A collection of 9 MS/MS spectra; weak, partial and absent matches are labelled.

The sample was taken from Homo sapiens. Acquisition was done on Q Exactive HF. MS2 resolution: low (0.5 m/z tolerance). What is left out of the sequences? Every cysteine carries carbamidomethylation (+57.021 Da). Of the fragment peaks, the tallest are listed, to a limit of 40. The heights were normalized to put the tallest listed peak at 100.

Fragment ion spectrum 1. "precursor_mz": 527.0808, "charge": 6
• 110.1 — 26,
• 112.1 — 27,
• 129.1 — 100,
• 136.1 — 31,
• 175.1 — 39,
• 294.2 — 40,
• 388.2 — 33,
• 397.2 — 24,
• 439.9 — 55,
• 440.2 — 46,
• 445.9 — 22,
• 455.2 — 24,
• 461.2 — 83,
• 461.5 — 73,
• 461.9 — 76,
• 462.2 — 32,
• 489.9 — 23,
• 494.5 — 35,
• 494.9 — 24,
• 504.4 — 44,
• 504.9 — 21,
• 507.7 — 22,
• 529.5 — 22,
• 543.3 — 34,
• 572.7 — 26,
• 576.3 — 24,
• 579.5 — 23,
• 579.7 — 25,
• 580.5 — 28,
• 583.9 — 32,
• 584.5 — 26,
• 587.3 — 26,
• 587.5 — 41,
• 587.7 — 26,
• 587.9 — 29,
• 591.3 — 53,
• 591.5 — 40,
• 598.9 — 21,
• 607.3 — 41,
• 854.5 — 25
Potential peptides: no reliable match

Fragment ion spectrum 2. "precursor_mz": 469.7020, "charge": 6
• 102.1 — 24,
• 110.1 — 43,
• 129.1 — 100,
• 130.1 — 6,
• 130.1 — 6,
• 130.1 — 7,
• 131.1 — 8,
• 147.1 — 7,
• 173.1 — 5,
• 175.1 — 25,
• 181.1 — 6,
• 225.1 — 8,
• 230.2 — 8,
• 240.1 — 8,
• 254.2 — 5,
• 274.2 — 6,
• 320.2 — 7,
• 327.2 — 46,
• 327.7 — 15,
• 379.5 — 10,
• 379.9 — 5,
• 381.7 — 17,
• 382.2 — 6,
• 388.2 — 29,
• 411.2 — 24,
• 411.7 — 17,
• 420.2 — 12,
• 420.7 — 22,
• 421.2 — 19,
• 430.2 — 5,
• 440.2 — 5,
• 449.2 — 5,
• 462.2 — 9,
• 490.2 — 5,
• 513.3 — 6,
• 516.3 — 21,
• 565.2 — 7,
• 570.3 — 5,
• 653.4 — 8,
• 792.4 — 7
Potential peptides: unidentified

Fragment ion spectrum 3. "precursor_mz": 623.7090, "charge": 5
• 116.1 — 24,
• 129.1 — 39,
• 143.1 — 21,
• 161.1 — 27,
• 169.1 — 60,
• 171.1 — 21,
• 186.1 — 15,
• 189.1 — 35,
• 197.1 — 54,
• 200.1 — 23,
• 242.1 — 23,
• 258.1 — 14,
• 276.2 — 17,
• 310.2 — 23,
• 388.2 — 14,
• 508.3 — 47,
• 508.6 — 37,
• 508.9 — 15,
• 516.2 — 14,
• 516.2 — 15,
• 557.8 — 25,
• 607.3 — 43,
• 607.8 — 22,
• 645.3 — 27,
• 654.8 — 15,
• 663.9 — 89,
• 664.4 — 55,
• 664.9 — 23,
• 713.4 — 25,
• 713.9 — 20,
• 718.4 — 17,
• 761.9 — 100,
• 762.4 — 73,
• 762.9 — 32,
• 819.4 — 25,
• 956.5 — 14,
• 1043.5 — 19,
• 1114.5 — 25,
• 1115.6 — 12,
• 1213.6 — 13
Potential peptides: unassigned

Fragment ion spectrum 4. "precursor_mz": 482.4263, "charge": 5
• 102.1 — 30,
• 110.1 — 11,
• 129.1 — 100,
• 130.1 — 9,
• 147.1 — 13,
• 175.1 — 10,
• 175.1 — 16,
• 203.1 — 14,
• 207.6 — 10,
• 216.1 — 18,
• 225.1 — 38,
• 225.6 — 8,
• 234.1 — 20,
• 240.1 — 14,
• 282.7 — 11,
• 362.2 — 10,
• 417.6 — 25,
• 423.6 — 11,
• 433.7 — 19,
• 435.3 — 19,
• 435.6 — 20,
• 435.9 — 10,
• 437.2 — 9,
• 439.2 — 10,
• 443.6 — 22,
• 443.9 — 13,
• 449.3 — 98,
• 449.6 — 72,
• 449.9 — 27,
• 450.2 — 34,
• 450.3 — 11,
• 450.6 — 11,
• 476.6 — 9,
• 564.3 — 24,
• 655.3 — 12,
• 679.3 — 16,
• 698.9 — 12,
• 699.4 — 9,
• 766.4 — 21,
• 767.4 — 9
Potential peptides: not identified

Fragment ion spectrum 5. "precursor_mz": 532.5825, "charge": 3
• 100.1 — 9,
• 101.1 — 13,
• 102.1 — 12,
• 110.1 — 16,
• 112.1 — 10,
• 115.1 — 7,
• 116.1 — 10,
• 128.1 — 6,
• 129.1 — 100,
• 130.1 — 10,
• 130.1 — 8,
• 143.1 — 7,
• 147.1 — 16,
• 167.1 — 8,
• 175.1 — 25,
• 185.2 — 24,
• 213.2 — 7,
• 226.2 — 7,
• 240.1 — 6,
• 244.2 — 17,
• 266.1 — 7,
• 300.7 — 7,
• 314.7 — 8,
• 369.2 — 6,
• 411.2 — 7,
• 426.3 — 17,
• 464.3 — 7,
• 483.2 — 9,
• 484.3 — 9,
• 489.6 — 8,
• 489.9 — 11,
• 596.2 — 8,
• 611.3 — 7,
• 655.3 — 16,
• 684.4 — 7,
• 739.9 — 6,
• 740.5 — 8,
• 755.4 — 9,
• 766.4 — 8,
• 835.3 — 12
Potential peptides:
* KRETAS(+79.97)VLVNY(+79.97)R (65%)
* KRET(+79.97)ASVLVNY(+79.97)R (30%)
Positional isomers that this scan does not fully resolve.
Peak identities, assuming the first:
101.1 → a1
143.1 → b2^2
175.1 → y1
483.2 → b8^2
489.9 → y11^3
655.3 → b6-H3PO4

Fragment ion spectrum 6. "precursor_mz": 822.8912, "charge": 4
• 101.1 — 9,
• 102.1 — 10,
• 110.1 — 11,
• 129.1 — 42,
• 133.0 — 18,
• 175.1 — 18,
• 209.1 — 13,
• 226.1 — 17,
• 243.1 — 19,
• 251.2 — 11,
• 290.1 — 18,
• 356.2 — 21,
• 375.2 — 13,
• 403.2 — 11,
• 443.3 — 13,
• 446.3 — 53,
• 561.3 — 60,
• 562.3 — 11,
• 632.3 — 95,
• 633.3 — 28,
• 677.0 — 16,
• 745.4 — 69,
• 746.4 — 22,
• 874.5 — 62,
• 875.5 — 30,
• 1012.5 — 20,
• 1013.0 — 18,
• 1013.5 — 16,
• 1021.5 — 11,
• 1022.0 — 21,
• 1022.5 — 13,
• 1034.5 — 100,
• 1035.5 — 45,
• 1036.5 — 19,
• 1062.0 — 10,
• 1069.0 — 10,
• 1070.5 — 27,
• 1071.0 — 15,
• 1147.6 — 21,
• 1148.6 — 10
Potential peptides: unidentified

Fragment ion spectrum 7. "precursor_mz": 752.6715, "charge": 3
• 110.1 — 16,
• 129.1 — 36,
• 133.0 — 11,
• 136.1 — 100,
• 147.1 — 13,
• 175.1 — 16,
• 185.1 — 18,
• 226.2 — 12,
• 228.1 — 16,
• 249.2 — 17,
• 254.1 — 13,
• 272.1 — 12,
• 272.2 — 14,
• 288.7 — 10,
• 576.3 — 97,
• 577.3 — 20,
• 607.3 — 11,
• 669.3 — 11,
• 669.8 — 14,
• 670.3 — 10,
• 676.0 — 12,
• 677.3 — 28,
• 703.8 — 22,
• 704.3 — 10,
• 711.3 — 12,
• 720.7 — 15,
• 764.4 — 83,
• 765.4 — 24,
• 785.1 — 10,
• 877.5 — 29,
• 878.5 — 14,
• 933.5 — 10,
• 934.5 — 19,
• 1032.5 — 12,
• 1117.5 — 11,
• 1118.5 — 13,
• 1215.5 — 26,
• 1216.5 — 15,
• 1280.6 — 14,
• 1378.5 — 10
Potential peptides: no confident match

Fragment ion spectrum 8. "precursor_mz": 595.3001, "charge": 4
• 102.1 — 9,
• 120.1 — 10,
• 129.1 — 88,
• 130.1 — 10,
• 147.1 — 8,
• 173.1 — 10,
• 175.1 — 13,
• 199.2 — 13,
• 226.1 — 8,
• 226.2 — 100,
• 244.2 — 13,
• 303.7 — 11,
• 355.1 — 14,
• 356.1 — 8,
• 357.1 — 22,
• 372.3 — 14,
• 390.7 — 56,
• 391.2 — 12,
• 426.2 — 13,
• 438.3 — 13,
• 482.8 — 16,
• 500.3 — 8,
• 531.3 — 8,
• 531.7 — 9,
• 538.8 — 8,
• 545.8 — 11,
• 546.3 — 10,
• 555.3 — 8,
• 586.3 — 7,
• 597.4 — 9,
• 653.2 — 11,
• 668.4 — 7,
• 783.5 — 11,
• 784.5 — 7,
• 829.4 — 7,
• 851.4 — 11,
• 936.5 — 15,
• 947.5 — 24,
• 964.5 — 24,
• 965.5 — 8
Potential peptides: none found

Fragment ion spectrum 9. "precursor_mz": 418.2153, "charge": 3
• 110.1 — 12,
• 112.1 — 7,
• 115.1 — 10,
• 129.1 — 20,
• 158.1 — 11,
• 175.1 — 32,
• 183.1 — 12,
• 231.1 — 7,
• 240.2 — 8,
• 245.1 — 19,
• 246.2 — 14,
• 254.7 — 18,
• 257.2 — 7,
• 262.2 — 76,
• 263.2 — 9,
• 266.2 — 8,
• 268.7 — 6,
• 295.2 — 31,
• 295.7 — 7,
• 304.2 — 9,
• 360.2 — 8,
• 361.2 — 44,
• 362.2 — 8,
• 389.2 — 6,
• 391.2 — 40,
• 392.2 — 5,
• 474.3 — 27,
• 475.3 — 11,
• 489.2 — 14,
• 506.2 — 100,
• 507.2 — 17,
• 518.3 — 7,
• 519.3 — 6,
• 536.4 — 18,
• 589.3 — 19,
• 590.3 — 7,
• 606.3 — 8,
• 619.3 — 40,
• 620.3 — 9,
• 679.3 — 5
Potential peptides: no reliable match